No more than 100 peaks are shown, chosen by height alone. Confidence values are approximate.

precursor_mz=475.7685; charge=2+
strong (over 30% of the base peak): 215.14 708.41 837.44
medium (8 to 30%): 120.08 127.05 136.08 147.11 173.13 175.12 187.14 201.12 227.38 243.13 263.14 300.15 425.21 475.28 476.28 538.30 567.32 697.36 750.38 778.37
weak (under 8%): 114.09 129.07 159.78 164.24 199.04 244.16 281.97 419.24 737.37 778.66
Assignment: IEGLISYR [99%]
Modifications: none
Error: -0.9 ppm
Explained intensity: 59%
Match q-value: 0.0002
Organism: Homo sapiens
Observed mass: 949.522 Da
Order not fixed by the main ion series: S6-Y7
Fragment matches: 708.41 (y(6)) | 837.44 (y(7)) | 215.14 (a(2)) | 175.12 (y(1)) | 243.13 (b(2)) | 425.21 (y(3)) | 300.15 (b(3)) | 538.30 (y(4)) | 173.13 (int(IS-CO)) | 136.08 (imm Y) | 201.12 (int(IS))

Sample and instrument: Source organism: Homo sapiens. Conditions of this sample: strain: ARPE-19; material: late endosomes; genotype: wild type. Enzyme: trypsin. What were the spectra measured on? Q Exactive HF.